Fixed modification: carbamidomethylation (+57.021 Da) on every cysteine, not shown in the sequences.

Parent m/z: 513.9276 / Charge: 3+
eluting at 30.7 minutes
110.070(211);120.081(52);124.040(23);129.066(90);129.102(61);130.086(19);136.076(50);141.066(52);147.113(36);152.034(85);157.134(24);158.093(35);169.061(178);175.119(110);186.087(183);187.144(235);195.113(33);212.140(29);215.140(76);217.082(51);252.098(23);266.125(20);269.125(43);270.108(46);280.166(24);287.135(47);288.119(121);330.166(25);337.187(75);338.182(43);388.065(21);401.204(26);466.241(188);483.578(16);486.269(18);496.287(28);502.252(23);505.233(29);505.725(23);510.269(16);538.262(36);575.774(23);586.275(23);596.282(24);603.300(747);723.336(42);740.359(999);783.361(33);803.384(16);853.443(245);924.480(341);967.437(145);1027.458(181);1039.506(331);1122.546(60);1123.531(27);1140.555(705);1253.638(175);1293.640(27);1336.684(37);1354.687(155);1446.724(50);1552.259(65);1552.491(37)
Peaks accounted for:
175.12	y1 +R
338.18	y2 +Y
466.24	y3 +Q
603.30	y4 +H
740.36	y5 +H
853.44	y6 +I
924.48	y7 +A
1039.51	y8 +D
1140.56	y9 +T
1253.64	y10 +L
1354.69	y11 +T
186.09	b2 +GQ
287.14	b3 +T
586.28	y4-17
723.34	y5-17
1122.55	y9-18
1123.53	y9-17
1336.68	y11-18
169.06	b2-17
269.13	b3-18
270.11	b3-17
158.09	a2
187.14	int(TL-28)
215.14	int(TL)
217.08	int(TD)
266.13	int(HQ)
288.12	int(TDA)
330.17	int(LTD)
401.20	int(LTDA)
110.07	H immonium
136.08	Y immonium
Possible sequences:
* GQTLTDAIHHQYR	almost certain
Share of listed intensity explained: 80% | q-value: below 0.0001 | From protein: Flagellar hook-associated protein 1 (flgK, A0A0B7GSY7) | Position in protein: 147-159

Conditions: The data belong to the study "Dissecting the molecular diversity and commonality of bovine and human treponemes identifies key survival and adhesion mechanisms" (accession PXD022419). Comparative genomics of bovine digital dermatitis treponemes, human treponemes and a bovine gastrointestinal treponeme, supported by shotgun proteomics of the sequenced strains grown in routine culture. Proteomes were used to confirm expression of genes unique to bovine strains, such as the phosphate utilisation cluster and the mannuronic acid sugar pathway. Experimental condition: organism: Treponema phagedenis; material: cell pellet. Proteins were digested with trypsin. Spectrometer: Q Exactive.